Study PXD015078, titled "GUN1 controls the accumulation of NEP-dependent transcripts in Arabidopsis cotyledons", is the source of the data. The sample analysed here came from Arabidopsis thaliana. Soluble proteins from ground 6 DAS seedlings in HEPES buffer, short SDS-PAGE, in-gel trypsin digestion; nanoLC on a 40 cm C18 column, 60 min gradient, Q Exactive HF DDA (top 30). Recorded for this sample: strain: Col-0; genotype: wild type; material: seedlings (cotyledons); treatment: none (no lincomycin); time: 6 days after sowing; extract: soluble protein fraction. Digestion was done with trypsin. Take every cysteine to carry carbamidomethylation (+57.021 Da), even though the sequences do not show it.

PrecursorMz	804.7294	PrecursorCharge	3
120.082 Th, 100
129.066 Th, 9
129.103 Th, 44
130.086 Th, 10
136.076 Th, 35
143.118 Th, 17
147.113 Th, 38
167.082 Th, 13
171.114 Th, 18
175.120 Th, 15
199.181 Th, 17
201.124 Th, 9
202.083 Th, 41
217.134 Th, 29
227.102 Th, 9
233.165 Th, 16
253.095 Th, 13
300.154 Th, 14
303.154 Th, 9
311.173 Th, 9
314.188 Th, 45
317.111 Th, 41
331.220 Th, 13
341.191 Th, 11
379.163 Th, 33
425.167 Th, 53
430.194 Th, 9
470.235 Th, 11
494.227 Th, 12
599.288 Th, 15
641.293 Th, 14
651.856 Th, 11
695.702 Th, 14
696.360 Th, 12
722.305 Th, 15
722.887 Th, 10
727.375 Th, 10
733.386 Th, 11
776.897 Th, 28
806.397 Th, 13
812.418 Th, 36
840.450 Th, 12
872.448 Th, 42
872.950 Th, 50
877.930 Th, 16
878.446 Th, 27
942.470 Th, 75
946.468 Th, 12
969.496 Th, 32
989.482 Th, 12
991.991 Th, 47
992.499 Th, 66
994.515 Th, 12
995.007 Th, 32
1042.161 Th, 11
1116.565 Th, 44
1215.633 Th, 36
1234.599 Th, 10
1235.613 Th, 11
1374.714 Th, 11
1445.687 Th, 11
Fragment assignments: immonium F (120.082) | y16^2+ (942.470) | y17^2+ isotope (992.499) | y17^2+ (991.991) | y2-NH3 (314.188) | b2 (202.083) | b3 (317.111) | y14^2+ (812.418) | immonium Y (136.076) | y13^2+ (776.897) | y15^2+ (877.930) | y1 (175.120) | y2 (331.220) | y11^2+ (651.856) | y12^2+ (733.386) | b4 (430.194)
Match: NSDIVEMASYAPLFVNTNDRR 0.99
Modified residues: none
Molecular formula: C103H162N30O35S
Precursor mass error: +5.1 ppm
Intensity explained: 41%
Backbone bonds with an ion: 11 of 20
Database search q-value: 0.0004
Observed mass: 2411.166 Da